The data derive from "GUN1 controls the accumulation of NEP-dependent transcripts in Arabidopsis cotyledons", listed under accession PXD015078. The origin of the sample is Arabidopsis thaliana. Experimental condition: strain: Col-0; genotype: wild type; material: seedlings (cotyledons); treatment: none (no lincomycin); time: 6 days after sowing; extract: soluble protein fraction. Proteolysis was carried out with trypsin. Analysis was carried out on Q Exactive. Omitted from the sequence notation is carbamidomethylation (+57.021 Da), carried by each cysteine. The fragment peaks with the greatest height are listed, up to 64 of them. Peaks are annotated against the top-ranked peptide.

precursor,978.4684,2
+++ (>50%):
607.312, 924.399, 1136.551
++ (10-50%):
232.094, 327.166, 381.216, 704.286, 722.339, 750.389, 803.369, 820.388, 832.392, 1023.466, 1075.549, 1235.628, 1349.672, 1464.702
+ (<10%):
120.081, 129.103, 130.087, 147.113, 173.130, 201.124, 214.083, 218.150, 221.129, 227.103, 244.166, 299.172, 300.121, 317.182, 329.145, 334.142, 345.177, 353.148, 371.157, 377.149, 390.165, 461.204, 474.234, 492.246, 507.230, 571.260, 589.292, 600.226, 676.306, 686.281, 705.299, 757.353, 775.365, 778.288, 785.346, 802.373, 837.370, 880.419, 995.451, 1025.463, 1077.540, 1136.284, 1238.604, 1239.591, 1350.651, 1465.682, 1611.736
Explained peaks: {"120.081": "F immonium", "129.103": "y(1)-H2O+", "130.087": "y(1)-NH3+", "147.113": "y(1)+", "201.124": "y(2)-NH3+", "214.083": "b(3)-H2O+", "218.150": "y(2)+", "227.103": "int PE", "232.094": "b(3)+", "317.182": "a(4)+", "327.166": "b(4)-H2O+", "329.145": "int DNV", "345.177": "b(4)+", "377.149": "int FDN", "381.216": "y(3)+", "390.165": "int PEY", "461.204": "int PEYA", "474.234": "b(5)-H2O+", "492.246": "b(5)+", "589.292": "y(5)-H2O+", "607.312": "y(5)+", "704.286": "b(7)-NH3+", "705.299": "y(6)-NH3+", "722.339": "y(6)+", "802.373": "b(8)-H2O+", "803.369": "b(8)-NH3+", "820.388": "b(8)+", "837.370": "y(7)+", "924.399": "y(8)+", "1023.466": "y(9)+", "1136.551": "y(10)+", "1235.628": "y(11)+", "1349.672": "y(12)+", "1464.702": "y(13)+", "1611.736": "y(14)+"}
Peptide: SGSLFDNVLVSDDPEYAK, probability 99%
Mods: none | Theoretical neutral mass: 1954.9160 Da | Share of listed intensity explained: 74% | Backbone bonds with an ion: 14 of 17 | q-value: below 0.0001